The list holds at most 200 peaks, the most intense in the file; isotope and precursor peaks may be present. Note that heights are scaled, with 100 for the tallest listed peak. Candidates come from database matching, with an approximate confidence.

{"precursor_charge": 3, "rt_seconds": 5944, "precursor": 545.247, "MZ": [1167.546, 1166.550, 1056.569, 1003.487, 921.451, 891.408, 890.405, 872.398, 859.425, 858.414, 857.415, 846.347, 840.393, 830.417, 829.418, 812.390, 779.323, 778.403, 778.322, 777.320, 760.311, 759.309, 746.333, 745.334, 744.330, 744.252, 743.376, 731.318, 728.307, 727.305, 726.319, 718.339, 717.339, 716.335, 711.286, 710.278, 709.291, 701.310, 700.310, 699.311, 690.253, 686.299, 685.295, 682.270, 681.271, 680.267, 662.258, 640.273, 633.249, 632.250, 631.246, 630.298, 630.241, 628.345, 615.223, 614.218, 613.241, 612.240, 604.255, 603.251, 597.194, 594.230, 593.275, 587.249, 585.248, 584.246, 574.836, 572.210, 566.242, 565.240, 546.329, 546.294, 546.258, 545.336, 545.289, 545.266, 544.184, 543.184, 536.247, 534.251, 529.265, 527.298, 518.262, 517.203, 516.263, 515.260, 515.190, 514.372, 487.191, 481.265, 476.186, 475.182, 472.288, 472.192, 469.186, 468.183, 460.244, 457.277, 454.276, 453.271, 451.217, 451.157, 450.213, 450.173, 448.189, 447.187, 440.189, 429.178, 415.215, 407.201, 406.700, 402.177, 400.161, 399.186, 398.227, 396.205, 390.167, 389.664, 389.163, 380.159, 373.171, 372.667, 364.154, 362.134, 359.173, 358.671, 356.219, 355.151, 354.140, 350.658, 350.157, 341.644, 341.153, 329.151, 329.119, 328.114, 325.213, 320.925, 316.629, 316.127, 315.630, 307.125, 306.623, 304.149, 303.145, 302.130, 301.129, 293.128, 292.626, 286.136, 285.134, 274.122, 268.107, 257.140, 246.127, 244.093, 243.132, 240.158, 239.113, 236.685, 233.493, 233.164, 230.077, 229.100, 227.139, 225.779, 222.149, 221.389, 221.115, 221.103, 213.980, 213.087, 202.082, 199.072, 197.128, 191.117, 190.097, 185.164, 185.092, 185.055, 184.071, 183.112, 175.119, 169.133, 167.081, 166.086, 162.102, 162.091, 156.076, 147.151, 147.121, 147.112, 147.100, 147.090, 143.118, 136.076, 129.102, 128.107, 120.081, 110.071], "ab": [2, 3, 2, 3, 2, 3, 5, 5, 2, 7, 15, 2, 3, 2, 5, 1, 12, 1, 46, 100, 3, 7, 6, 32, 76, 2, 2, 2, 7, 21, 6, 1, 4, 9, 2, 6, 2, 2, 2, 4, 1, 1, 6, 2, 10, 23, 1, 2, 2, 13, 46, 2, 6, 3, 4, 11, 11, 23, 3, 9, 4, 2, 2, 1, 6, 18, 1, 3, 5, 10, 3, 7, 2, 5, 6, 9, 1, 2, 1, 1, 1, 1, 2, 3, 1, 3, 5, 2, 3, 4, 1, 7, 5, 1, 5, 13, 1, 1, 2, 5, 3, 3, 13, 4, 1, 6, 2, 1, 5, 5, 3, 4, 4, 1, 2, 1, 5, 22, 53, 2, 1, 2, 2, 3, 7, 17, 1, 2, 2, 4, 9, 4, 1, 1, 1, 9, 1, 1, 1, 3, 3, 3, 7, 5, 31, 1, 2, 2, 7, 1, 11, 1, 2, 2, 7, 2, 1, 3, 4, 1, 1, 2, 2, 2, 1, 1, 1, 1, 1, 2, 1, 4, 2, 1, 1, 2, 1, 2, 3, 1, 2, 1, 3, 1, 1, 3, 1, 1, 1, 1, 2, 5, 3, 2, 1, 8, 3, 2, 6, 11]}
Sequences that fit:
1. NDTHYLLPDDFHF 99%
Molecular formula: C76H100N18O23
Theoretical neutral mass: 1632.7209 Da
Explained intensity: 73%
Backbone bonds with an ion: 10 of 12
Protein: Condensin complex subunit 2 (BRN1, P38170)
Position in protein: 492-504
Protein's organism: Saccharomyces cerevisiae
Peptide ends: one end was not made by the enzyme
Order taken from the database: N1-D2, T3-H4
Peak assignments: imm H at 110.07, imm F at 120.08, imm Y at 136.08, y1+ at 166.09, int(PD-CO) at 185.09, a2+ at 202.08, int(PD) at 213.09, int(TH-H2O) at 221.10, b2+ at 230.08, int(TH) at 239.11, y2-H2O+ at 285.13, y2-H2O+ isotope at 286.14, int(HY) at 301.13, y2+ at 303.15, y2+ isotope at 304.15, b5++ at 316.13, b5++ isotope at 316.63, int(PDD) at 328.11, int(PDD) isotope at 329.12, int(DTH) at 354.14, b6-NH3++ at 364.15, b6++ at 372.67, b6++ isotope at 373.17, y6-H2O++ at 380.16, y6++ at 389.16, y6++ isotope at 389.66, y6++ 2nd isotope at 390.17, int(DFH) at 400.16, int(THY) at 402.18, a4+ at 440.19, b4-H2O+ at 450.17, y3+ at 450.21, b4-NH3+ at 451.16, y3+ isotope at 451.22, b4+ at 468.18, b4+ isotope at 469.19, int(PDDF) at 475.18, int(PDDF) isotope at 476.19, int(DDFH) at 515.19, int(THYL) at 515.26, int(THYL) isotope at 516.26, int(DTHY) at 517.20, int(HYLL) at 527.30, y4+ at 565.24, y4+ isotope at 566.24, b10-NH3++ at 584.25, a5+ at 603.25, a5+ isotope at 604.26, int(PDDFH) at 612.24, int(PDDFH) isotope at 613.24, b5-NH3+ at 614.22, b5-NH3+ isotope at 615.22, b5+ at 631.25, b5+ isotope at 632.25, b5+ 2nd isotope at 633.25, y5-H2O+ at 662.26, y5+ at 680.27, y5+ isotope at 681.27, y5+ 2nd isotope at 682.27, a6+ at 716.34, a6+ isotope at 717.34, a6+ 2nd isotope at 718.34, b6-H2O+ at 726.32, b6-NH3+ at 727.31, b6-NH3+ isotope at 728.31, b6+ at 744.33, b6+ isotope at 745.33, b6+ 2nd isotope at 746.33, y6-H2O+ at 759.31, y6-H2O+ isotope at 760.31, y6+ at 777.32, y6+ isotope at 778.32, y6+ 2nd isotope at 779.32, a7+ at 829.42, a7+ isotope at 830.42, b7-NH3+ at 840.39, b7+ at 857.42, b7+ isotope at 858.41, b7+ 2nd isotope at 859.43, y7-H2O+ at 872.40, y7+ at 890.41, y7+ isotope at 891.41, y8+ at 1003.49, y9+ at 1166.55, y9+ isotope at 1167.55

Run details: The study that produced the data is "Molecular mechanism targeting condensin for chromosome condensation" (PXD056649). The material is from Saccharomyces cerevisiae. Purified proteins crosslinked with BS3 (or EDC/NHS), resolved by SDS-PAGE, bands reduced, alkylated, digested with GluC plus trypsin or trypsin only; EASY-Spray 50 cm C18 nanoLC, Orbitrap Fusion Lumos, high/high MS and MS2 in Orbitrap. Sample details: material: recombinant Sgo1 (350-590) with Ycg1 (6-932, delta 499-555)-Brn1 (384-529); treatment: BS3 crosslinking; extract: gel band, trypsin digest. The peptides come from proteins digested with trypsin. MS/MS acquired on Orbitrap Fusion Lumos.